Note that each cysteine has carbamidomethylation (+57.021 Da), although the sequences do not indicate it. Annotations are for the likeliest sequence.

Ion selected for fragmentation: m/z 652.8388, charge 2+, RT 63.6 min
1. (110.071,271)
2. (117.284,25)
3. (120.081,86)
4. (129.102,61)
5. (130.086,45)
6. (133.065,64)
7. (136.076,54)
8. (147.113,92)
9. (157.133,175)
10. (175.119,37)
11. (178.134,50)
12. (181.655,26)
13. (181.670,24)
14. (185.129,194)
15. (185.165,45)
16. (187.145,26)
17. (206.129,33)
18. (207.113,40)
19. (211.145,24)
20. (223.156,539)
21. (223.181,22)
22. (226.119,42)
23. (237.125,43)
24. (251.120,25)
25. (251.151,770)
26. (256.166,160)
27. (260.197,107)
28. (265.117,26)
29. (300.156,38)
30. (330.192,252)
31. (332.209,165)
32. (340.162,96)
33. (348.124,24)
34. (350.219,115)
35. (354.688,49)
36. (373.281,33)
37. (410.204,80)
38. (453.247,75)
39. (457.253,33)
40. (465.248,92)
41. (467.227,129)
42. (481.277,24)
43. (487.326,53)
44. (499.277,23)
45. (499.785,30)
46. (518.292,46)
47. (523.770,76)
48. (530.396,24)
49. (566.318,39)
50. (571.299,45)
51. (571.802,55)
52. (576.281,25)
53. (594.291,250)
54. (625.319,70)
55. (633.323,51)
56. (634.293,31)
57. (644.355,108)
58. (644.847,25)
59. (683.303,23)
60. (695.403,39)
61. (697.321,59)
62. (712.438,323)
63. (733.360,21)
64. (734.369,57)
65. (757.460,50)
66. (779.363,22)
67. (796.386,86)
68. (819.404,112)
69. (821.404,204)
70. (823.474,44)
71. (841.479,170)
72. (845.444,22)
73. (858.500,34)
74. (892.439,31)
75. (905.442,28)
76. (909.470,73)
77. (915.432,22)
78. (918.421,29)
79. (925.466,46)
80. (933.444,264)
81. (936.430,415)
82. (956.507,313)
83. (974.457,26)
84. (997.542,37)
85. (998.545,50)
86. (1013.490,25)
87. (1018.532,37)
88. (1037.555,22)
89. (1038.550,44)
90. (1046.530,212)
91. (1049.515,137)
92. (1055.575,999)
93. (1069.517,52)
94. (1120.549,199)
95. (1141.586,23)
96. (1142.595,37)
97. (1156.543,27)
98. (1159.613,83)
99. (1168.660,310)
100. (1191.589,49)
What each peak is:
- y1 +R, 175.119
- y4 +TLE, 518.292
- y5 +D, 633.323
- y6 +T, 734.369
- y7 +S, 821.404
- y8 +D, 936.430
- y9 +L, 1049.515
- y10 +A, 1120.549
- y11 +A, 1191.589
- b2 +LA, 185.129
- b3 +A, 256.166
- y8-H2O, 918.421
- a2, 157.133
Best candidate: LAALDSTDTLER
Match probability: 99%
Lower-ranked matches: none found
Explained intensity: 17% | Bond coverage: 9 of 11 | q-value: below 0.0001 | Source protein: Putative antitoxin VapB49 (vapB49, P9WF15) | Order not shown by the fragments: T9-E11
Likely interfering peptide: HLVDEPQNLIK, 2+, precursor 653.36. Ions: y1 147.113, b2 251.151, y2 260.197, b3 350.219, y3 373.281, b4 465.248, y4 487.326, b5 594.291, y6 712.438, b7 819.404, y7 841.479, b8 933.444, y8 956.507, b9 1046.530, y9 1055.575, b10 1159.613, y10 1168.660

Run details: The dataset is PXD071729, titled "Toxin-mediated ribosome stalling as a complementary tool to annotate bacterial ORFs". The analysed material came from Mycobacterium tuberculosis H37Rv. The enzyme used for digestion was trypsin. Measurements were performed with Orbitrap Eclipse as the instrument.